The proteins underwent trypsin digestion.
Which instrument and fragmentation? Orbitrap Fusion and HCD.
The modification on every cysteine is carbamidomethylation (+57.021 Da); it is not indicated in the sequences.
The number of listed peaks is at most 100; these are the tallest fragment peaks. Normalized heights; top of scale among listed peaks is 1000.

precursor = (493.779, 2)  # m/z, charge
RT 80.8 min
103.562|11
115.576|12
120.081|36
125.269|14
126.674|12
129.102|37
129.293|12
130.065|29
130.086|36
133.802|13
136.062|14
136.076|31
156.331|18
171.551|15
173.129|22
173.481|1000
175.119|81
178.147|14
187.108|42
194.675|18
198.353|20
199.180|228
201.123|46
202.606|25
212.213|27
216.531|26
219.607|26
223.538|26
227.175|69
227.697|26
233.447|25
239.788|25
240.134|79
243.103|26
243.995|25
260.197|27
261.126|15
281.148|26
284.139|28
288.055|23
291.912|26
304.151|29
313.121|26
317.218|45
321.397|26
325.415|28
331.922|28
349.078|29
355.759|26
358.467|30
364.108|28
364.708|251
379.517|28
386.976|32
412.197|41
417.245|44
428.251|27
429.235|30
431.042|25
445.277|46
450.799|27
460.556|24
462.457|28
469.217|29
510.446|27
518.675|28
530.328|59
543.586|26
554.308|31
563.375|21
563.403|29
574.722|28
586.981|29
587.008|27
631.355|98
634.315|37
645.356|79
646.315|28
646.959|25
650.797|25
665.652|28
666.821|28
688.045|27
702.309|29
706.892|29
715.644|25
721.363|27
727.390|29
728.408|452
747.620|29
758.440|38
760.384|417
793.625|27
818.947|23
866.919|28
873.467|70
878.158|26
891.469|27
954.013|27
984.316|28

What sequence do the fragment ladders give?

Precursor (2+) at m/z 493.779: neutral mass 985.543 Da.

Reading the y ions from the C-terminus, with water plus a proton (19.018) as the start:
y1 175.119: +156.101 = R
y3 417.245: +242.126 = possibly E + L/I, or K + N
y4 530.328: +113.083 = L/I
y5 645.356: +115.028 = D
y6 760.384: +115.028 = D
y7 873.467: +113.083 = L/I
Subtract the last y ion from the whole peptide (MH+): 113.08 = L/I

What the steps support is LLDDL[242.126 Da]R; they leave the rest open. Mass does not tell L from I, so L stands for either.

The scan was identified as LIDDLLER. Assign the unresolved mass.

LE accounts for the 242.126 gap (calc. 242.127).
Calculated mass 985.544 Da; observed 985.543 Da.

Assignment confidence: fairly confident, 95%
Assignments:
- 175.12: y1
- 199.18: a2
- 227.18: b2
- 417.25: y3
- 530.33: y4
- 645.36: y5
- 760.38: y6
- 873.47: y7